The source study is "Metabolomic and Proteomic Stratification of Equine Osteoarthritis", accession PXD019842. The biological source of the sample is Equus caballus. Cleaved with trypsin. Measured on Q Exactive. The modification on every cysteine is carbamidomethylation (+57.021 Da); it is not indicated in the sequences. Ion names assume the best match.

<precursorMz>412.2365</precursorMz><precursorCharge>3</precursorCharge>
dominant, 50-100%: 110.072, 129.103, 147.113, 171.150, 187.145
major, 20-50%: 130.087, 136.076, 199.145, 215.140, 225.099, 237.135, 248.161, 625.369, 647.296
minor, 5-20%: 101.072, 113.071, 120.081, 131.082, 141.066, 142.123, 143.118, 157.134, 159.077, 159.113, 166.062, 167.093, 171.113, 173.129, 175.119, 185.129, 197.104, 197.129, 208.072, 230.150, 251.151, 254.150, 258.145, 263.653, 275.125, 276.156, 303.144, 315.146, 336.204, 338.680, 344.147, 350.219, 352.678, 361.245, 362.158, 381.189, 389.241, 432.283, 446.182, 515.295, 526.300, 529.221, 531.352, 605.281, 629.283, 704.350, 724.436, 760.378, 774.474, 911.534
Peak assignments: imm. H 110.072; y1-H2O 129.103; y1-NH3 130.087; y1 147.113; a2 159.113; y2-H2O 230.150; y2 248.161; b6++ 303.144; internal-SHH-H2O 344.147; b7++ 352.678; y3 361.245; internal-SHH 362.158; internal-HSGV 381.189; y4 432.283; y5 531.352; b6 605.281; b7 704.350; y8 774.474; y9 911.534
Likeliest peptide: VSHHSGVVALTK [very strong, 99%]
Formula: C54H91N17O16
Precursor mass error: +3.8 ppm
Cleavages seen: 8 of 11
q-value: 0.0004
Order not shown by the fragments: V1-H3, S5-G6